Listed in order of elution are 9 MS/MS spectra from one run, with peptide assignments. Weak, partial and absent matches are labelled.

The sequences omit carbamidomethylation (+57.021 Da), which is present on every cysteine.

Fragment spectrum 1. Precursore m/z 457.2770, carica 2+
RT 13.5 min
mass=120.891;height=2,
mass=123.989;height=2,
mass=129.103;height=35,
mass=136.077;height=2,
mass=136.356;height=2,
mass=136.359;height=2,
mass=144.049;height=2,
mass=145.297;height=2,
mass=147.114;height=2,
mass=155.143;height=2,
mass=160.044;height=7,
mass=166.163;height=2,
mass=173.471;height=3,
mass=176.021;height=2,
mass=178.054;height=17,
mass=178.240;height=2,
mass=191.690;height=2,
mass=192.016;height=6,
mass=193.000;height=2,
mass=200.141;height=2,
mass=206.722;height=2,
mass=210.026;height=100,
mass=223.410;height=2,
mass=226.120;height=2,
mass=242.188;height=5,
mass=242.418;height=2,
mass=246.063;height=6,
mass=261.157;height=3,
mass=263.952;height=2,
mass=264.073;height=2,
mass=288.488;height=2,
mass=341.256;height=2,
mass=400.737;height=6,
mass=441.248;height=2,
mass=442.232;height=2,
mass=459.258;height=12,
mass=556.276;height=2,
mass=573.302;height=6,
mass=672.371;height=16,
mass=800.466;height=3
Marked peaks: 147.114 is y1 | 261.157 is y2 | 459.258 is y4 | 573.302 is y5 | 672.371 is y6 | 800.466 is y7 | 400.737 is y7++ | 242.188 is b2 | 341.256 is b3 | 129.103 is y1-H2O | 441.248 is y4-H2O | 442.232 is y4-NH3 | 556.276 is y5-NH3
Candidate: LKVNPTNK (prob. 0.99)
PTMs: none | Error: +0.2 ppm | Specificity: one end was not made by the enzyme

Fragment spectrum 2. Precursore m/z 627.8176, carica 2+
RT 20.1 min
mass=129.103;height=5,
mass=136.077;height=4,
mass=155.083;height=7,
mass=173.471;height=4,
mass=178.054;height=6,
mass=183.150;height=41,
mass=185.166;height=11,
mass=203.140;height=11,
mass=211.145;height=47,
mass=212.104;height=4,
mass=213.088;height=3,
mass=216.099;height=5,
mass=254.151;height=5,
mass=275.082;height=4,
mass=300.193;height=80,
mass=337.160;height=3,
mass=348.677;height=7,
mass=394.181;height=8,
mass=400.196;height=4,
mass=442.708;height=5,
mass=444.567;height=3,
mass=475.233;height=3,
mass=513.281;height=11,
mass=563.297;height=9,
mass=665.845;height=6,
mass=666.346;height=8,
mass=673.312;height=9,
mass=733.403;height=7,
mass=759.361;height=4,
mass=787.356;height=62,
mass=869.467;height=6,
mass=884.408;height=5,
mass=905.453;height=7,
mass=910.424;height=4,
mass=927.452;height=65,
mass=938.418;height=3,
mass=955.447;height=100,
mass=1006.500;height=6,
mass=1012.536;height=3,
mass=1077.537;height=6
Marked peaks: 203.140 is y2 | 300.193 is y3 | 400.196 is b3 | 513.281 is b4 | 673.312 is b5 | 337.160 is b5++ | 787.356 is b6 | 394.181 is b6++ | 884.408 is b7 | 442.708 is b7++ | 955.447 is b8 | 938.418 is b8-NH3 | 759.361 is a6 | 927.452 is a8 | 183.150 is int PL-CO | 211.145 is int PL | 212.104 is int NP | 275.082 is int CN
Candidate: RDQLCNPAPLA (prob. 0.99)
PTMs: only the fixed ones | Error: +1.6 ppm | Specificity: one end was not made by the enzyme

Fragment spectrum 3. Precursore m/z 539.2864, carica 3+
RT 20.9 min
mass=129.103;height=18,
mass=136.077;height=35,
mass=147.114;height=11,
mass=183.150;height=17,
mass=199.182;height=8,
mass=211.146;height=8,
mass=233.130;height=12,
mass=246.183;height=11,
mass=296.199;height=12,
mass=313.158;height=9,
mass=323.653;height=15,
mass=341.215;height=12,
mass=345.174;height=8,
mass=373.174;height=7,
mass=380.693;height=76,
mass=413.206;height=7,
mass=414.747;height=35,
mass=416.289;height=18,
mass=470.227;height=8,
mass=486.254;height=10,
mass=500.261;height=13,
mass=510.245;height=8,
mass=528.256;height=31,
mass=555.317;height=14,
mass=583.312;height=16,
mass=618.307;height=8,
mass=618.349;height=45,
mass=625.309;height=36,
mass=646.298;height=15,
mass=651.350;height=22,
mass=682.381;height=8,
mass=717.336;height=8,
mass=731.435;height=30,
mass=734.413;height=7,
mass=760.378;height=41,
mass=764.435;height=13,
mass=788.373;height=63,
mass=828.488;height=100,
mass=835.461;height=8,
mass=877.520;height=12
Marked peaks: 147.114 is y1 | 246.183 is y2 | 416.289 is y4 | 618.349 is y6 | 731.435 is y7 | 828.488 is y8 | 414.747 is y8++ | 528.256 is b5 | 625.309 is b6 | 313.158 is b6++ | 788.373 is b7 | 129.103 is y1-H2O | 510.245 is b5-H2O | 500.261 is a5 | 760.378 is a7 | 183.150 is int PL-CO | 211.146 is int PL | 373.174 is int LSDG | 413.206 is int PLSD | 470.227 is int PLSDG | 583.312 is int PLSDGI | 136.077 is immonium Y
Candidate: AANRDPYPLSDGIVK (prob. 0.99)
PTMs: none | Error: +0.5 ppm | Specificity: one end was not made by the enzyme

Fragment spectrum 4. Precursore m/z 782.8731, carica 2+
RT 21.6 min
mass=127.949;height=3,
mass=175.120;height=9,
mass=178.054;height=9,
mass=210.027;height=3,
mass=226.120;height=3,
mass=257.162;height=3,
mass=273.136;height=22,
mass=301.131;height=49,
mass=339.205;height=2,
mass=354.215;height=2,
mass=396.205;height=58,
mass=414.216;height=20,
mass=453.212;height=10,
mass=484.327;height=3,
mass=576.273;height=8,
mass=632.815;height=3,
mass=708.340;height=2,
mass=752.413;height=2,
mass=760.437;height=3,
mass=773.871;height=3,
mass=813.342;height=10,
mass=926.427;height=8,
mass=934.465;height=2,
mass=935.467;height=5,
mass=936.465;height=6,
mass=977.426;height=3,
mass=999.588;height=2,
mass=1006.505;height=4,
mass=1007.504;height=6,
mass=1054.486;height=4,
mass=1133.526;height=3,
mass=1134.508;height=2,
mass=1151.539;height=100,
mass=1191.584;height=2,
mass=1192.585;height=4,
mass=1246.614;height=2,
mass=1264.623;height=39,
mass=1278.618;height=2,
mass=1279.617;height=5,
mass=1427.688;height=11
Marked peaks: 175.120 is y1 | 453.212 is y3 | 813.342 is y7 | 926.427 is y8 | 1054.486 is y9 | 1151.539 is y10 | 576.273 is y10++ | 1264.623 is y11 | 632.815 is y11++ | 1427.688 is y12 | 301.131 is b2 | 414.216 is b3 | 752.413 is b6 | 1133.526 is y10-H2O | 1134.508 is y10-NH3 | 1246.614 is y11-H2O | 396.205 is b3-H2O | 273.136 is a2 | 773.871 is prec-H2O++ | 226.120 is int PQ | 339.205 is int LPQ
Candidate: HYLPQLGTSDYDR (prob. 0.99)
PTMs: none | Error: -0.1 ppm | Specificity: one end was not made by the enzyme

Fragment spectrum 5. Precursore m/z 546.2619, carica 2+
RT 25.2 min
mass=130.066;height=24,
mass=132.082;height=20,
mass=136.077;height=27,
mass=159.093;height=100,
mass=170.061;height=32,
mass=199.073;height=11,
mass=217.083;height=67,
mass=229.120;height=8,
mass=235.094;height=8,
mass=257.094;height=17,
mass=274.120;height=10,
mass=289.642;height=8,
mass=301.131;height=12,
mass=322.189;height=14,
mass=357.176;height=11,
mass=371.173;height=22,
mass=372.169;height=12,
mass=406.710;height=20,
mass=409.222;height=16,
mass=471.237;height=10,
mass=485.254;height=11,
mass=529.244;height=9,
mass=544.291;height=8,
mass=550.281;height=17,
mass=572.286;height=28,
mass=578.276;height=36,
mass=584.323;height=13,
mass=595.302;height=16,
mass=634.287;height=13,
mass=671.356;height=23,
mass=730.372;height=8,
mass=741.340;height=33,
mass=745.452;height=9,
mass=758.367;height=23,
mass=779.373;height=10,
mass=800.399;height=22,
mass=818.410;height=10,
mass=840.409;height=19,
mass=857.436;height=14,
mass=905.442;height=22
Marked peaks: 235.094 is y2 | 634.287 is y5 | 818.410 is y7 | 905.442 is y8 | 274.120 is b2 | 595.302 is b5 | 758.367 is b6 | 857.436 is b7 | 217.083 is y2-H2O | 800.399 is y7-H2O | 730.372 is a6 | 229.120 is int VE | 301.131 is int HY | 322.189 is int LAH | 372.169 is int AHY | 409.222 is int SLAH | 471.237 is int AHYV | 485.254 is int LAHY | 529.244 is int HYVE | 136.077 is immonium Y | 159.093 is immonium W
Candidate: WSLAHYVES (prob. 0.99)
PTMs: none | Error: +0.8 ppm | Specificity: one end was not made by the enzyme

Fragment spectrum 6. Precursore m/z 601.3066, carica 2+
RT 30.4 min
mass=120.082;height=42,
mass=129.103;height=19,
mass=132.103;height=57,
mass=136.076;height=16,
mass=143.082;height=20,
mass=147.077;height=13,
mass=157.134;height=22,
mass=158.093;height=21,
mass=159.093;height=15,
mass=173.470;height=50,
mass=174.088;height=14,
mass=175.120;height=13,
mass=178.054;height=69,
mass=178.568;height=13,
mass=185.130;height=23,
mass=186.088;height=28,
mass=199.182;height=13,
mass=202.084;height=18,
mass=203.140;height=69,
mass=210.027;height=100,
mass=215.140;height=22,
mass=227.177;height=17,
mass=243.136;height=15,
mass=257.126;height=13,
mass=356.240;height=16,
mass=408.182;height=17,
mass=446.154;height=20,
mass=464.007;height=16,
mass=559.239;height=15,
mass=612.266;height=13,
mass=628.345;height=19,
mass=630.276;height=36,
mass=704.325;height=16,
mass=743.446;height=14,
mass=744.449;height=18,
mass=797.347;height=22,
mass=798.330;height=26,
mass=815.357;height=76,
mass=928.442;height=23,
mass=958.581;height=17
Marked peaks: 132.103 is y1 | 203.140 is y2 | 202.084 is b2 | 446.154 is b4 | 559.239 is b5 | 630.276 is b6 | 815.357 is b8 | 928.442 is b9 | 185.130 is y2-H2O | 612.266 is b6-H2O | 797.347 is b8-H2O | 798.330 is b8-NH3 | 174.088 is a2 | 257.126 is int AGQ
Candidate: NSEDLAGQIAAL (prob. 0.99)
PTMs: none | Error: +0.0 ppm | Specificity: one end was not made by the enzyme

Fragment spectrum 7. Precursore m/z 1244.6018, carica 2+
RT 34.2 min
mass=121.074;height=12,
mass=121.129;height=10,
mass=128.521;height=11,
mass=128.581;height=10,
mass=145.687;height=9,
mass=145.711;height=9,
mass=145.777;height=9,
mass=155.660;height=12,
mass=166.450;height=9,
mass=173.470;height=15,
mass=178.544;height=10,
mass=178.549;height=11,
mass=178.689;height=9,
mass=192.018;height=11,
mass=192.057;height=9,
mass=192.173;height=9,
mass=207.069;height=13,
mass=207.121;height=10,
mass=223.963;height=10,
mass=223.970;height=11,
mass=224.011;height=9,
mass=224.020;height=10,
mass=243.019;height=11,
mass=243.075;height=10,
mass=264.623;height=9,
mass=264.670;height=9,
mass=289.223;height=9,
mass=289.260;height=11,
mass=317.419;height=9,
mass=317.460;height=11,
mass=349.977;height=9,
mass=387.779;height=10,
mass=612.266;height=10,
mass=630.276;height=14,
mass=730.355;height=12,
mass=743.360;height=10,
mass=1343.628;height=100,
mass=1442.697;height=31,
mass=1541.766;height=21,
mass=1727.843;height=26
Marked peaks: 730.355 is y6 | 1343.628 is y12 | 1442.697 is y13 | 1541.766 is y14 | 1727.843 is y15 | 630.276 is b7-H2O | 743.360 is b8-H2O
Candidate: SSTDGSLIWVVPNSLSDSTYGFR (prob. 0.60)

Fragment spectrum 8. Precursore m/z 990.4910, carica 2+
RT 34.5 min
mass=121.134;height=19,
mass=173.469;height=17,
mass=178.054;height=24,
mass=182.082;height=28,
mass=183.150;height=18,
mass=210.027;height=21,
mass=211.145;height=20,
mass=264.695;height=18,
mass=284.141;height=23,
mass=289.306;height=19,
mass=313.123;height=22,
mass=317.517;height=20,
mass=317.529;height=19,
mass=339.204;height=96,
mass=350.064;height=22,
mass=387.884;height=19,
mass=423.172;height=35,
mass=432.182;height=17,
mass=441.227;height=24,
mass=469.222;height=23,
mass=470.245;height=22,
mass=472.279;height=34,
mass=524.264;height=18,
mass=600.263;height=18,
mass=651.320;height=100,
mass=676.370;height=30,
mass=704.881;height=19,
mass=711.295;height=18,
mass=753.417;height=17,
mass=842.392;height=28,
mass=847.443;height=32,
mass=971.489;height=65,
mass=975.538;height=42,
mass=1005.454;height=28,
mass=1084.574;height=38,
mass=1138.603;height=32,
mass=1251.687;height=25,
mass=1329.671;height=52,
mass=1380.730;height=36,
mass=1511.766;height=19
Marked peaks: 182.082 is y1 | 313.123 is y2 | 651.320 is y5 | 847.443 is y7 | 975.538 is y8 | 1138.603 is y9 | 1251.687 is y10 | 1380.730 is y11 | 1511.766 is y12 | 469.222 is b5 | 600.263 is b6 | 842.392 is b8 | 1005.454 is b9 | 1329.671 is b12 | 423.172 is y3-H2O | 711.295 is b7-H2O | 441.227 is a5 | 183.150 is int PL-CO | 211.145 is int PL | 284.141 is int PW | 339.204 is int PLQ | 470.245 is int PLQM
Candidate: GAGPWMELYKPVPLQMY (prob. 0.99)
PTMs: none | Error: -0.5 ppm | Specificity: one end was not made by the enzyme

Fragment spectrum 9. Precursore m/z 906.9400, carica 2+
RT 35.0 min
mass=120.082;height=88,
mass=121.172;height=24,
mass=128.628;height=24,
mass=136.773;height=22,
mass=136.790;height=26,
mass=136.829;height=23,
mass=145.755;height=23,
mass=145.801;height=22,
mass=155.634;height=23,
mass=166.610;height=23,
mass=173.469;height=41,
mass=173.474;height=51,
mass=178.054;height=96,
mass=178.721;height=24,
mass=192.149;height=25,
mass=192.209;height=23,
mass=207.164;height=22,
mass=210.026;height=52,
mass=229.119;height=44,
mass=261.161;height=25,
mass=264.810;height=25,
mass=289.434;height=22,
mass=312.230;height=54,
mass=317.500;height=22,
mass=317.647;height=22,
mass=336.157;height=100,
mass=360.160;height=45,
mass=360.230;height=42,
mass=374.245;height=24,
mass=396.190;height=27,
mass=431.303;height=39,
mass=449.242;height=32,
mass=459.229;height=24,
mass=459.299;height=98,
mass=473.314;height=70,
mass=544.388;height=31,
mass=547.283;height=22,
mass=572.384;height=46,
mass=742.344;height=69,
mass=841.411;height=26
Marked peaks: 742.344 is y7 | 841.411 is y8 | 229.119 is b2 | 360.160 is b3 | 459.229 is b4 | 120.082 is immonium F
Candidate: DIMVTDPTVVPASGTFY (prob. 0.75)

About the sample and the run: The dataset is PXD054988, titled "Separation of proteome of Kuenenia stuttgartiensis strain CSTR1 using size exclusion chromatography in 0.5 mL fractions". The sample derives from Candidatus Kuenenia stuttgartensis. Cell extract of the anammox bacterium Kuenenia stuttgartiensis strain CSTR1 was separated by size exclusion chromatography into 0.5 mL fractions. Each fraction and the crude extract were analysed by shotgun proteomics to map protein elution profiles. Sample details: run type: fraction series; strain: CSTR1; material: cell extract; extract: size exclusion fraction F3 (0.5 mL); fraction: F3. Digestion of the proteins employed trypsin. For these measurements the instrument was Orbitrap Fusion and fragmentation was done by HCD.